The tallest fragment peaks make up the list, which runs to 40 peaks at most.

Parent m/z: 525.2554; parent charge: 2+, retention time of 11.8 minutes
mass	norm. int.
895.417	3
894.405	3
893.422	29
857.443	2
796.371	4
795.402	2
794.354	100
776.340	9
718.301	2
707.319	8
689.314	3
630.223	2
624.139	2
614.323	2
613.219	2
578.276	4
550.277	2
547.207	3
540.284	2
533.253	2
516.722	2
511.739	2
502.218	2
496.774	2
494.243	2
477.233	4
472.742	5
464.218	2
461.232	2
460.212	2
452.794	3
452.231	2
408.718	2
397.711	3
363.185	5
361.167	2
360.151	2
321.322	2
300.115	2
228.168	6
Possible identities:
  [Carbamidomethyl]-VVSETNDTK | 85%
Mods: carbamidomethylation on the N-terminus; Molecular formula: C42H72N12O19; Backbone bonds with an ion: 6 of 8; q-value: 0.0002; From protein: Keratin, type I cytoskeletal 18 (KRT18, P05783); Taxon: Homo sapiens; Measured neutral mass: 1048.496 Da; Order not fixed by the main ion series: D7-K9
Interpreted peaks: 363.185 (y3+ +DTK), 477.233 (y4+ +N), 578.276 (y5+ +T), 707.319 (y6+ +E), 794.354 (y7+ +S), 893.422 (y8+ +V), 689.314 (y6-H2O+), 776.340 (y7-H2O+), 228.168 (a2+)

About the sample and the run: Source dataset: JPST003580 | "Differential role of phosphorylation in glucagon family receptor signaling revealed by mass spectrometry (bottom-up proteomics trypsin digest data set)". The biological source of the sample is Homo sapiens. Sample details: strain: FreeStyle 293-F; material: cells; treatment: biotinylated GCGR agonist; dose: 1 µM; time: 10 min. The peptides result from digestion with trypsin.